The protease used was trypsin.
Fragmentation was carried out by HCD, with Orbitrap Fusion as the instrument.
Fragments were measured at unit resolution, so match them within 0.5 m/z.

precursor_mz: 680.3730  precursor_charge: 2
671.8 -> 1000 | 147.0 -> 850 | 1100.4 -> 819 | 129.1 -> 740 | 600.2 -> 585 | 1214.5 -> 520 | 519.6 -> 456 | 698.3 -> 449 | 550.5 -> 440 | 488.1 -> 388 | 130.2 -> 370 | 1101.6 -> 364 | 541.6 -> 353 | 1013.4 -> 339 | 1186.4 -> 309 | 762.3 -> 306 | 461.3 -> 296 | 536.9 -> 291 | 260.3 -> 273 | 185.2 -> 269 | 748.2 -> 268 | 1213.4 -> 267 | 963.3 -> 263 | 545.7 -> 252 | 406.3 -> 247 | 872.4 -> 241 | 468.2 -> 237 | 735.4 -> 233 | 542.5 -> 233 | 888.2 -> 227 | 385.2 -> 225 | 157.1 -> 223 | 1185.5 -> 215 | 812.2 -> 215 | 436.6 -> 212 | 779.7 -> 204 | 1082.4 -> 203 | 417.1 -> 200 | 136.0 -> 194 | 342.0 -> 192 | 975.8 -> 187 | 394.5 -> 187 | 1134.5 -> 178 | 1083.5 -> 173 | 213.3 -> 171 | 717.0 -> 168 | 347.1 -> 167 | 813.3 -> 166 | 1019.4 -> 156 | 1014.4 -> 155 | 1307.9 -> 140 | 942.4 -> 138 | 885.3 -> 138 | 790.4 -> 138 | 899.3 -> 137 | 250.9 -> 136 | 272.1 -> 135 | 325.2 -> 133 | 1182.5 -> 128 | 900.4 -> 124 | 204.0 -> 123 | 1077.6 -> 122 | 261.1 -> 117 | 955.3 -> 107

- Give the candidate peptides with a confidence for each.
  RPYAPINSNSIK
Confidence in the match: 0.99

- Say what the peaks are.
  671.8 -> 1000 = ? | 147.0 -> 850 = y1 | 1100.4 -> 819 = b10 | 129.1 -> 740 = a1 | 600.2 -> 585 = ? | 1214.5 -> 520 = ? | 519.6 -> 456 = ? | 698.3 -> 449 = b6 | 550.5 -> 440 = ? | 488.1 -> 388 = b4 | 130.2 -> 370 = ? | 1101.6 -> 364 = b10 iso1 | 541.6 -> 353 = ? | 1013.4 -> 339 = b9 | 1186.4 -> 309 = ? | 762.3 -> 306 = ? | 461.3 -> 296 = y4 | 536.9 -> 291 = ? | 260.3 -> 273 = ? | 185.2 -> 269 = ? | 748.2 -> 268 = ? | 1213.4 -> 267 = ? | 963.3 -> 263 = ? | 545.7 -> 252 = ? | 406.3 -> 247 = ? | 872.4 -> 241 = y8 | 468.2 -> 237 = ? | 735.4 -> 233 = ? | 542.5 -> 233 = ? | 888.2 -> 227 = ? | 385.2 -> 225 = ? | 157.1 -> 223 = ? | 1185.5 -> 215 = y11-H2O or a11 | 812.2 -> 215 = b7 | 436.6 -> 212 = ? | 779.7 -> 204 = ? | 1082.4 -> 203 = b10-H2O | 417.1 -> 200 = b3 | 136.0 -> 194 = immonium Y | 342.0 -> 192 = ? | 975.8 -> 187 = ? | 394.5 -> 187 = ? | 1134.5 -> 178 = ? | 1083.5 -> 173 = b10-H2O iso1 | 213.3 -> 171 = ? | 717.0 -> 168 = ? | 347.1 -> 167 = y3 | 813.3 -> 166 = ? | 1019.4 -> 156 = ? | 1014.4 -> 155 = b9 iso1 | 1307.9 -> 140 = ? | 942.4 -> 138 = ? | 885.3 -> 138 = ? | 790.4 -> 138 = ? | 899.3 -> 137 = b8 | 250.9 -> 136 = ? | 272.1 -> 135 = ? | 325.2 -> 133 = ? | 1182.5 -> 128 = ? | 900.4 -> 124 = ? | 204.0 -> 123 = ? | 1077.6 -> 122 = ? | 261.1 -> 117 = ? | 955.3 -> 107 = ?

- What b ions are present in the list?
  b3, b4, b6, b7, b8, b9 and b10.

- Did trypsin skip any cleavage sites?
  It has none.

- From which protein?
  Metastasis-associated protein MTA2 (XELAEV_18022251mg, A0A974D313), residues 533 to 544; number of other genes with the same peptide: 1.